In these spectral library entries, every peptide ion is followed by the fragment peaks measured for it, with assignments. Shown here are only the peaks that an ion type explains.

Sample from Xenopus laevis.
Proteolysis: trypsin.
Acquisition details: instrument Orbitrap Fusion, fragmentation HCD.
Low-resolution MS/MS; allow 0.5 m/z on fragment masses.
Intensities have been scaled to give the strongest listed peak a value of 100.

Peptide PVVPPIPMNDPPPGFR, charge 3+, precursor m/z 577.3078
169.10: 8% [a2],
175.05: 7% [y1],
197.08: 17% [b2],
287.17: 12% [y5^2],
296.15: 5% [b3],
335.76: 23% [y6^2],
393.14: 13% [b4],
458.08: 24% [y4-18],
459.10: 9% [y4-18+i],
476.20: 21% [y4],
477.19: 5% [y4+i],
490.11: 3% [b5],
573.22: 26% [y5],
574.24: 10% [y5+i],
575.29: 11% [a6],
603.29: 28% [b6],
604.30: 14% [b6+i],
670.23: 100% [y6],
671.27: 49% [y6+i],
899.45: 2% [y8],
1127.40: 3% [y10],
1128.44: 3% [y10+i]
Assignment confidence: near certain, 99%